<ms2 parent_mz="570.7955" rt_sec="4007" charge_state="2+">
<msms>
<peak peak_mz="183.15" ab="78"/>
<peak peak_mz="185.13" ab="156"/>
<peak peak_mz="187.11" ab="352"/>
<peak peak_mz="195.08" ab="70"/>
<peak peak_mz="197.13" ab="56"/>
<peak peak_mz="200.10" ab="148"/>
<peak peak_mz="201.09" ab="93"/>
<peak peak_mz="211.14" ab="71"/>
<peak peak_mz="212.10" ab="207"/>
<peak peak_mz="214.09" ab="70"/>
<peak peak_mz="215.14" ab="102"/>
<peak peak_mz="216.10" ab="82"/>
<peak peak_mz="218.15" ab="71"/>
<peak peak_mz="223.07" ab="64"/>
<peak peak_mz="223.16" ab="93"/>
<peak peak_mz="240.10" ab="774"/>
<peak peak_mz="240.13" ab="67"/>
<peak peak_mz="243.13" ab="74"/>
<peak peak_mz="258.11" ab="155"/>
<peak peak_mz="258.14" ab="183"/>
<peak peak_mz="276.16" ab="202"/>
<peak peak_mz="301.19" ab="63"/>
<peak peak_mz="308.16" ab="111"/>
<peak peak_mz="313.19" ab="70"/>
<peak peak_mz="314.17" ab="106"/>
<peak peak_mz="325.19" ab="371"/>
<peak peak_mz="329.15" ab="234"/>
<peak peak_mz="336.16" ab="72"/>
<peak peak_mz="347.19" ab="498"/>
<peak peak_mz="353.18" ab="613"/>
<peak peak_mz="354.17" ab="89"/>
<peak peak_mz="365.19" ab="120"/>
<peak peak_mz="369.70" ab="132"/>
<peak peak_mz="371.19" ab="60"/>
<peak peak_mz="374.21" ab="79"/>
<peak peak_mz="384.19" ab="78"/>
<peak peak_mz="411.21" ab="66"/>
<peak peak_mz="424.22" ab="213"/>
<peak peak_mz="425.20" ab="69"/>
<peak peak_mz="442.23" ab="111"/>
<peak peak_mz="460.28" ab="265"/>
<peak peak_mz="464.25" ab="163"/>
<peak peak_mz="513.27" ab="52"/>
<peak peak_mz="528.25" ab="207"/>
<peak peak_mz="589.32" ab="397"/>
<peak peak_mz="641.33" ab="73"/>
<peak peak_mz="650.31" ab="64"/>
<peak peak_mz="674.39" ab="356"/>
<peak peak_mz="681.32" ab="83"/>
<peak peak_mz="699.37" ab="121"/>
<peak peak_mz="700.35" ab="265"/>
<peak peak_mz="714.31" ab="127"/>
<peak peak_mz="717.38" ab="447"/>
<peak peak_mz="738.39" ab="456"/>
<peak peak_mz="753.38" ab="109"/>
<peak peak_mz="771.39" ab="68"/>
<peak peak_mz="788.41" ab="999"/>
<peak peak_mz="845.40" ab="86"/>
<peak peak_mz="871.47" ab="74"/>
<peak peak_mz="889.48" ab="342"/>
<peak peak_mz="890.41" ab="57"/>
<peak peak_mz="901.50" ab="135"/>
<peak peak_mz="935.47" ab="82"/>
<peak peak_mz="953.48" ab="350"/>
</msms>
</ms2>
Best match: [Glu->pyro-Glu]-EQIAQEIAEK
Confidence in the match: 75%
Alternative assignments: something unlisted 25%
Precursor neutral mass: 1139.576 Da
What each peak is:
| m/z | ion |
|---|---|
| 185.13 | internal IA |
| 200.10 | internal AQ |
| 201.09 | internal AE |
| 212.10 | a2 |
| 215.14 | internal EI-CO |
| 223.07 | b2-NH3 |
| 240.10 | b2 |
| 243.13 | internal EI |
| 258.11 | internal QE |
| 258.14 | y2-H2O |
| 276.16 | y2 |
| 313.19 | internal QIA |
| 314.17 | internal EIA |
| 325.19 | a3 |
| 329.15 | internal AQE |
| 336.16 | b3-NH3 |
| 347.19 | y3 |
| 353.18 | b3 |
| 371.19 | internal QEI |
| 424.22 | b4 |
| 442.23 | internal IAQE |
| 460.28 | y4 |
| 589.32 | y5 |
| 681.32 | b6 |
| 699.37 | y6-H2O |
| 700.35 | y6-NH3 |
| 717.38 | y6 |
| 771.39 | y7-NH3 |
| 788.41 | y7 |
| 901.50 | y8 |

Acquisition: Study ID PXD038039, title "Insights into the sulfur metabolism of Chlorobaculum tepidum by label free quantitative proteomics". Derived from Chlorobaculum tepidum TLS. The digest was prepared with trypsin. The spectra were recorded with HCD fragmentation.